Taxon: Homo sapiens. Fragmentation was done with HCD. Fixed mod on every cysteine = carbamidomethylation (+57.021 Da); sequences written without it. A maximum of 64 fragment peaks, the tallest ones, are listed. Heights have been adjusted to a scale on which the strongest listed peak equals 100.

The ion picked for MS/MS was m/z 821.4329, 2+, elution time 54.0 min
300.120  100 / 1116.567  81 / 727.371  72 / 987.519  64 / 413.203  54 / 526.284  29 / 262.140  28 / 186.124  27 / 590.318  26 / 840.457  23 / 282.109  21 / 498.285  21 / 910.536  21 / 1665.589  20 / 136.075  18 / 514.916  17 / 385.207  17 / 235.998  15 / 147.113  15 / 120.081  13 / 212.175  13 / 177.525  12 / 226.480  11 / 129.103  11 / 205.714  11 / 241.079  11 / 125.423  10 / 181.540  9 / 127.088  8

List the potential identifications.
1. PSDLLEFLHSQIDK (90%)

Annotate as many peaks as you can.
120.081 [imm F] | 129.103 [y1-18] | 147.113 [y1] | 262.140 [y2] | 282.109 [b3-18] | 300.120 [b3] | 385.207 [a4] | 413.203 [b4] | 526.284 [b5] | 590.318 [y5] | 727.371 [y6] | 840.457 [y7] | 987.519 [y8] | 1116.567 [y9]

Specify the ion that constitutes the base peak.
The ion b3 gives the peak at m/z 300.120; it corresponds to the first 3 residues (PSD), charge 1+.

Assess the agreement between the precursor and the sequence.
Compared with the calculated m/z (821.4278), the error amounts to +6.2 ppm.